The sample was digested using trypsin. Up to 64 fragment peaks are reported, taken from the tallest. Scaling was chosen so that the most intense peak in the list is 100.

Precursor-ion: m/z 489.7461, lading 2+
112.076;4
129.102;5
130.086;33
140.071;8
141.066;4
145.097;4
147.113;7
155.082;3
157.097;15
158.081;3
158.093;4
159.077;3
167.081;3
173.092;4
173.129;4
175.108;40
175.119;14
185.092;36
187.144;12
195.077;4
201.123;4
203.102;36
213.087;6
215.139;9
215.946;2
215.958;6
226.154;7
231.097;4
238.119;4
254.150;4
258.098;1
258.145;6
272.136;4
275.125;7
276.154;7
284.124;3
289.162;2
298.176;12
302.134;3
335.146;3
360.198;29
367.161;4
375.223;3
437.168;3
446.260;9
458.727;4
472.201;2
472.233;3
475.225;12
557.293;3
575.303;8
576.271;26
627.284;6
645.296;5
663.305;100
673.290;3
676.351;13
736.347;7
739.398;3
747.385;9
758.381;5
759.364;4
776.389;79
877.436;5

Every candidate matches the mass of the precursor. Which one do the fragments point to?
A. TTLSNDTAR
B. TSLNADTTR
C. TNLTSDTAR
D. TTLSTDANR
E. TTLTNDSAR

D; TTLSTDANR.

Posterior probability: 0.99
What each peak is:
* 663.305 = y6
* 776.389 = y7
* 175.108 = a2
* 185.092 = b2-H2O
* 203.102 = b2
* 360.198 = y3
* 576.271 = y5
* 175.119 = y1
* 298.176 = b3-H2O
* 475.225 = y4
* 187.144 = internal-TL-CO
* 215.139 = internal-TL
* 877.436 = y8
* 645.296 = y6-H2O
* 758.381 = y7-H2O
* 272.136 = y2-NH3
* 759.364 = y7-NH3
* 201.123 = internal-LS
* 158.093 = y1-NH3
* 238.119 = y4(2+)
* 173.129 = internal-LS-CO
* 289.162 = y2